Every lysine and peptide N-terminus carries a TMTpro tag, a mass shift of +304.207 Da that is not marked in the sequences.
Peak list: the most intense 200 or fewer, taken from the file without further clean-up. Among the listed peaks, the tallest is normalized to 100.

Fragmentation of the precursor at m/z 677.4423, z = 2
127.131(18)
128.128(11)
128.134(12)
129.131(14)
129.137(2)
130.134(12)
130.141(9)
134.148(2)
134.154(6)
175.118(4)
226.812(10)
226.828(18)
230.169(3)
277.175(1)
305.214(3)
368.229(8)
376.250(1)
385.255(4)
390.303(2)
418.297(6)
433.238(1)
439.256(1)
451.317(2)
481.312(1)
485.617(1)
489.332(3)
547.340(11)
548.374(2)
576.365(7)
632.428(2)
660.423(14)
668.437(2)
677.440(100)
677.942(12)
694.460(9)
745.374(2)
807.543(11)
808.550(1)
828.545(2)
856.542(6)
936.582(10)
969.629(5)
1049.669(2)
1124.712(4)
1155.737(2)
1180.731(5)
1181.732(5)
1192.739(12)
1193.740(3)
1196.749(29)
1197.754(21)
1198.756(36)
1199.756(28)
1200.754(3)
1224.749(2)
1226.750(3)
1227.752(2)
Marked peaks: 175.118 = y1 +R, 385.255 = y3 +PL, 694.460 = y6 +PVL, 807.543 = y7 +I, 936.582 = y8 +E, 418.297 = b1 +I, 547.340 = b2 +E, 660.423 = b3 +I, 856.542 = b5 +PV, 969.629 = b6 +L, 368.229 = y3-NH3, 481.312 = y4-NH3, 390.303 = a1, 632.428 = a3, 828.545 = a5, 668.437 = prec-H2O++, 677.440 = prec++, 439.256 = internal EIPV, 305.214 = tag ion, 127.131 = tag reporter, 128.128 = tag reporter, 128.134 = tag reporter, 129.131 = tag reporter, 129.137 = tag reporter, 130.134 = tag reporter, 130.141 = tag reporter, 134.148 = tag reporter, 134.154 = tag reporter, 677.942 = prec++ 13C, 808.550 = y7 13C
First choice: IEIPVLPLR 99%
Molecular formula: C58[13C]7H113N13[15N]2O15; Calculated monoisotopic mass: 1352.8716 Da; Precursor error: -1.2 ppm; Matched intensity: 59%; Backbone bonds with an ion: 6 of 8; Precursor neutral mass: 1352.870 Da; Residues the ladder does not order: P4-V5, P7-L8

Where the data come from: The peptides result from digestion with trypsin. Tandem mass spectra were obtained on Orbitrap Fusion Lumos.